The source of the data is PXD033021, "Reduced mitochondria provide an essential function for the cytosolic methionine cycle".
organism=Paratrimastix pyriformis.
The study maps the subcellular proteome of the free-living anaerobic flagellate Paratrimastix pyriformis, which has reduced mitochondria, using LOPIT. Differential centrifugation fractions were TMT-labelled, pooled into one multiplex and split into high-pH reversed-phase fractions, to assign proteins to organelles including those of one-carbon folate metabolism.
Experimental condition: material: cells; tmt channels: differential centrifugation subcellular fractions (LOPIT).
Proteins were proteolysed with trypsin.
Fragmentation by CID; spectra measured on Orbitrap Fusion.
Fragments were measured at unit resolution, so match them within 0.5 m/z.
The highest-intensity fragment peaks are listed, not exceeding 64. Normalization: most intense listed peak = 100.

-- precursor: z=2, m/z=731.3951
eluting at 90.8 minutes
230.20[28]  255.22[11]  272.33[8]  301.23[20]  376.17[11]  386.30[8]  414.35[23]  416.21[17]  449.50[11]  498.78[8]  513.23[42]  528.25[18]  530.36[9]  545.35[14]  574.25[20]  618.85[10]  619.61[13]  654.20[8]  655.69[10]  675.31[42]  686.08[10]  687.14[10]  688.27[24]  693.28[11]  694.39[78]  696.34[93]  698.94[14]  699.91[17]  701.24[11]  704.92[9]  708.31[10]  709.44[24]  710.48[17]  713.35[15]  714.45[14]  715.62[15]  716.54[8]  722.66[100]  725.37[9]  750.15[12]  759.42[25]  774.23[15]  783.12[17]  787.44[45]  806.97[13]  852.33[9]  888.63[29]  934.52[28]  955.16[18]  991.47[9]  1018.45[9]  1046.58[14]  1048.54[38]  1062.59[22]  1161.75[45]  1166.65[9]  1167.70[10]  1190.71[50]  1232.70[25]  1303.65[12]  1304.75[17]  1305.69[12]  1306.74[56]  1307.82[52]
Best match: (tmt)-ALC(cam)NVFGAQPR
ID confidence: near certain
Mods: a TMT 6/10/11-plex tag on the N-terminus and carbamidomethylation on C3 | Monoisotopic mass: 1460.7761 Da | Protein match: Narbonolide/10-deoxymethynolide synthase PikA1 (PAPYR_8948, A0ABQ8U9J5) | Protein's organism: Paratrimastix pyriformis | Observed mass: 1460.776 Da
Peak assignments: 272.33 y2 +PR, 528.25 y5 +GAQ, 675.31 y6 +F, 774.23 y7 +V, 888.63 y8 +N, 1048.54 y9 +C(cam), 1161.75 y10 +L, 301.23 b1 +(tmt)-A, 414.35 b2 +L, 574.25 b3 +C(cam), 688.27 b4 +N, 787.44 b5 +V, 934.52 b6 +F, 991.47 b7 +G, 1062.59 b8 +A, 1190.71 b9 +Q, 255.22 y2-17, 386.30 a2, 722.66 precursor-18^2